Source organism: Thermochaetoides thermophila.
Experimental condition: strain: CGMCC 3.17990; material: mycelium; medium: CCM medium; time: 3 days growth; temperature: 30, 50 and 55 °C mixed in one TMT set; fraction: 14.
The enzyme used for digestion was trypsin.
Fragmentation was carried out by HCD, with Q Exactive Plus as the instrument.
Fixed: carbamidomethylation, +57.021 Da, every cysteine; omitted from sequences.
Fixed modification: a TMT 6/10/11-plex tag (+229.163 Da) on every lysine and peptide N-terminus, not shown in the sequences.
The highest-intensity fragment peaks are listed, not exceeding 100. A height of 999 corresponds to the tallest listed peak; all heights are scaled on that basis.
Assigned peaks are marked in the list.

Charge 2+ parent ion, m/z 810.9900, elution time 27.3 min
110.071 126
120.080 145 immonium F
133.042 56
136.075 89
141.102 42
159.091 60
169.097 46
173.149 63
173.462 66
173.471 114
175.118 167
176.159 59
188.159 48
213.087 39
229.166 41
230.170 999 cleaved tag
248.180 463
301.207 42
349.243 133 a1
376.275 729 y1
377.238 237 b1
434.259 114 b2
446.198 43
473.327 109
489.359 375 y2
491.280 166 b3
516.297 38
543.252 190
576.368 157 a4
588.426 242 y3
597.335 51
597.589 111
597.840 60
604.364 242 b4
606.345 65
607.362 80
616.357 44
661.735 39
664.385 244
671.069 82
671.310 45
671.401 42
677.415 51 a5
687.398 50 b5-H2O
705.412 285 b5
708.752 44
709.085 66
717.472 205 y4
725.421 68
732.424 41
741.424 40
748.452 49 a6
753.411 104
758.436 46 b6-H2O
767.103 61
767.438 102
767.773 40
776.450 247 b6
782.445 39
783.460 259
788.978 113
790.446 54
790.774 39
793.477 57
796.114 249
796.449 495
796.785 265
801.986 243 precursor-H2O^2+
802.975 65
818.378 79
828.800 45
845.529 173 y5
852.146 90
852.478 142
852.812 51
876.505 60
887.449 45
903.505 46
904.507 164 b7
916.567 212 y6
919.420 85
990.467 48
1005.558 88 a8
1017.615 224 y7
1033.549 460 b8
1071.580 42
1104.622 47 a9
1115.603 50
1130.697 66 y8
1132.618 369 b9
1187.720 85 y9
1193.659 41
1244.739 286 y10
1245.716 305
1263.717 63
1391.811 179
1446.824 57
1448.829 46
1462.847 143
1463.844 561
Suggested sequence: FGGLTAQEVLK [0.99]
PTMs: only the fixed ones; Theoretical neutral mass: 1619.9652 Da; Precursor error: +0.1 ppm; Matched intensity: 49%; Bonds covered: 10 of 10; Neutral mass: 1619.965 Da; Order not fixed by the main ion series: none